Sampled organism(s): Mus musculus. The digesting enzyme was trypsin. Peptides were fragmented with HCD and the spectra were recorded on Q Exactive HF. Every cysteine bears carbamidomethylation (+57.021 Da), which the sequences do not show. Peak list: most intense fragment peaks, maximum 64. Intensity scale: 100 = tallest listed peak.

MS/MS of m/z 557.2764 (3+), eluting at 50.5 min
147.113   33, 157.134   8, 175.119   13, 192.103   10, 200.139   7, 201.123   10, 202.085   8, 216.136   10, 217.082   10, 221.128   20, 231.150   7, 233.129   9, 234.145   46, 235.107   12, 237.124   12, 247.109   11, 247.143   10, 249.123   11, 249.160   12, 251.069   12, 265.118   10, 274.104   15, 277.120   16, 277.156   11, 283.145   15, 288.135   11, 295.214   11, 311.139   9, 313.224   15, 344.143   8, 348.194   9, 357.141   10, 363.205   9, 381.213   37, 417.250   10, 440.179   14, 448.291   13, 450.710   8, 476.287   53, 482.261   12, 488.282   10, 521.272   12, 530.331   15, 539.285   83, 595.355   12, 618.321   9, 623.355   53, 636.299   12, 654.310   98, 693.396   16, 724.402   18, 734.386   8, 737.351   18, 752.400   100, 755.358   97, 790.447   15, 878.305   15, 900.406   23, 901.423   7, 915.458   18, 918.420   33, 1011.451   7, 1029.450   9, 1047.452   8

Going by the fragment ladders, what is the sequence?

Precursor neutral mass is 1668.807 Da (m/z 557.2764, charge state 3+).

Series: y; read from: C-terminus; start: water plus a proton (19.018):
y1 147.113: +128.095 = K
y2 234.145: +87.032 = S
y3 381.213: +147.068 = F
y4 482.261: +101.048 = T
y5 539.285: +57.024 = G
y6 654.310: +115.025 = D
y7 755.358: +101.048 = T
y8 918.420: +163.062 = Y
The gap from the last y ion to the whole peptide (MH+) is 751.39, which corresponds to a stretch of undetermined residues

With a proton (1.007) as the starting point, the b ladder from the N-terminus reads:
b2 200.139: +199.132 = possibly A + K
b3 313.224: +113.085 = L/I
b4 476.287: +163.063 = Y
b5 623.355: +147.068 = F
b6 752.400: +129.045 = E
b7 915.458: +163.058 = Y

These singly charged ions give only part of the sequence: [gap 199.132]LYFEYTDGTFSK. Each L may be isoleucine.

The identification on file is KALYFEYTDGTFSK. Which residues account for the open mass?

199.132 Da is KA, whose residues add up to 199.132.
The peptide's calculated mass is 1668.804 Da.

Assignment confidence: 99%
Marked peaks:
147.113: y(1)
200.139: b(2)
216.136: y(2)-H2O
217.082: int. TD
221.128: int. TF-CO
234.145: y(2)
235.107: int. FS
237.124: int. YT-CO
247.109: int. YT-H2O
249.123: int. TF
249.160: int. LY-CO
265.118: int. YT
274.104: int. TDG
277.120: int. FE
277.156: int. LY
283.145: int. YF-CO
295.214: b(3)-H2O
311.139: int. YF
313.224: b(3)
348.194: int. ALY
363.205: y(3)-H2O
381.213: y(3)
440.179: int. YFE
448.291: a(4)
450.710: y(8)-H2O++
476.287: b(4)
482.261: y(4)
521.272: y(5)-H2O
539.285: y(5)
623.355: b(5)
636.299: y(6)-H2O
654.310: y(6)
724.402: a(6)
734.386: b(6)-H2O
737.351: y(7)-H2O
752.400: b(6)
755.358: y(7)
900.406: y(8)-H2O
915.458: b(7)
918.420: y(8)
1029.450: y(9)-H2O